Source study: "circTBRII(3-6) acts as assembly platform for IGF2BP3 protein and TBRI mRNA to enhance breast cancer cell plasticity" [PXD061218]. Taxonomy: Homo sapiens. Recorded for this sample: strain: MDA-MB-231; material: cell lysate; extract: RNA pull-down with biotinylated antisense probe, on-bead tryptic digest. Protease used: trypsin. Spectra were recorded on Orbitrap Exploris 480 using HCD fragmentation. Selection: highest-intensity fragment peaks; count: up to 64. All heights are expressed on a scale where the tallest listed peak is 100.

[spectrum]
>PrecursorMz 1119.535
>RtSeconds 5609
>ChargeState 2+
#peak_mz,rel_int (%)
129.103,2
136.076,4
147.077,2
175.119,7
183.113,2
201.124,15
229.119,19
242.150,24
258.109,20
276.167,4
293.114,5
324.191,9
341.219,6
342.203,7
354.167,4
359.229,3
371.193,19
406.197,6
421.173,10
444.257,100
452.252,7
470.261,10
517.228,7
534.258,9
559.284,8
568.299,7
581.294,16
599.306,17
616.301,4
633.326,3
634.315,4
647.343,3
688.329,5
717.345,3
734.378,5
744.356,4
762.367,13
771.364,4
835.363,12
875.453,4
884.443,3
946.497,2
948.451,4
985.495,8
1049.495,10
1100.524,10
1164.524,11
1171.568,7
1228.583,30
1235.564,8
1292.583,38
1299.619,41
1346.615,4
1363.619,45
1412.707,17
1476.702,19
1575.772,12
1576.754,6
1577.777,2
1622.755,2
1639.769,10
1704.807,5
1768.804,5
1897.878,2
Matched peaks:
y1 +R: 175.119
y2 +T: 276.167
y4 +PA: 444.257
y5 +D: 559.284
y6 +E: 688.329
y7 +M(ox): 835.363
y8 +I: 948.451
y9 +T: 1049.495
y10 +D: 1164.524
y11 +A: 1235.564
y12 +G: 1292.583
y13 +A: 1363.619
y14 +I: 1476.702
y15 +Y: 1639.769
y16 +E: 1768.804
b2 +EV: 229.119
b3 +L: 342.203
b4 +Q: 470.261
b5 +E: 599.306
b6 +Y: 762.367
b7 +I: 875.453
b8 +A: 946.497
y7-CH4SO: 771.364
y8-CH4SO: 884.443
y10-CH4SO: 1100.524
y12-CH4SO: 1228.583
y13-CH4SO: 1299.619
y14-CH4SO: 1412.707
y15-CH4SO: 1575.772
y16-CH4SO: 1704.807
b3-H2O: 324.191
b4-H2O: 452.252
b5-H2O: 581.294
b6-H2O: 744.356
b9-H2O: 985.495
b11-H2O: 1171.568
a2: 201.124
a6: 734.378
LQ internal: 242.150
QE internal: 258.109
EY internal: 293.114
VLQ internal: 341.219
LQE internal: 371.193
EYI internal: 406.197
QEY internal: 421.173
LQEY internal: 534.258
immonium Y: 136.076
Putative IDs:
* EVLQEYIAGADTIM(ox)EDPATR [0.99]
Chemical formula: C95H152N24O36S; Intensity explained: 91%; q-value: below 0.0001; From protein: TATA-binding protein-associated factor 172 (BTAF1, O14981); Position in protein: 651-670; Neutral mass: 2237.055 Da